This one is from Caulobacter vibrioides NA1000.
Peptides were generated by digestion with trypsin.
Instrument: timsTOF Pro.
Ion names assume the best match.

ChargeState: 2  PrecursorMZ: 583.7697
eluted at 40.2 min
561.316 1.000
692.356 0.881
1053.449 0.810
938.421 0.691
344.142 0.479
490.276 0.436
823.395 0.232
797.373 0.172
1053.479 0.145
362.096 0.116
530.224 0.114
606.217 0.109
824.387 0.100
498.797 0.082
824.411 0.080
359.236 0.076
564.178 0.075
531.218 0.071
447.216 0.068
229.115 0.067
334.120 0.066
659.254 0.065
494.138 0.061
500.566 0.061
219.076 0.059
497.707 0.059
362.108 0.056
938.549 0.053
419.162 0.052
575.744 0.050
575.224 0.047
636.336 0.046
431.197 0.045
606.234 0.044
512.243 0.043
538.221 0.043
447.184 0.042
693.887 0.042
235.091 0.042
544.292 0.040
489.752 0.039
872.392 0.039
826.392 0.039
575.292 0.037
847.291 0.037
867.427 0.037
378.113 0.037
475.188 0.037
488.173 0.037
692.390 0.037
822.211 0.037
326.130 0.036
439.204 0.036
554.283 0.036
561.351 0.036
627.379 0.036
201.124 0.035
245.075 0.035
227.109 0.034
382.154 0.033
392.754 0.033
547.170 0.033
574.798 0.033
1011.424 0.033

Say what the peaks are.
201.124 -> a2; 229.115 -> b2; 326.130 -> b3-H2O; 344.142 -> b3; 359.236 -> y3; 378.113 -> int(DMM); 475.188 -> b4; 490.276 -> y4; 544.292 -> y5-NH3; 561.316 -> y5; 606.234 -> b5; 659.254 -> b6-H2O; 692.356 -> y6; 823.395 -> y7; 938.421 -> y8; 1053.449 -> y9

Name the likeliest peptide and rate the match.
IDDMMAMALR
Probability correct: 0.99